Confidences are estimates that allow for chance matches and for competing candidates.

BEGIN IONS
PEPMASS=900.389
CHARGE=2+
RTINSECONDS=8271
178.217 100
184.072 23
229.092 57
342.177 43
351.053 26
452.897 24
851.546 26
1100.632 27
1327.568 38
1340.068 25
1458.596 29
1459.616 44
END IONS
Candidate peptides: {"NNLMGDDIFC[Carbamidomethyl]YYFK": 0.60}
Measured neutral mass: 1798.763 Da
Fragment ions:
m/z 1327.568: y10
m/z 1458.596: y11
m/z 229.092: b2
m/z 342.177: b3

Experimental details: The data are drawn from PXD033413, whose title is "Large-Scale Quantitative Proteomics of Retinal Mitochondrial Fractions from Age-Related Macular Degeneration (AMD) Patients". Organism: Homo sapiens. Recorded for this sample: material: retinal pigment epithelium, organelle-enriched fraction; clinical group: no AMD (Minnesota Grading System stage 1). Digestion of the proteins employed trypsin. Spectra were acquired on Orbitrap Fusion Lumos.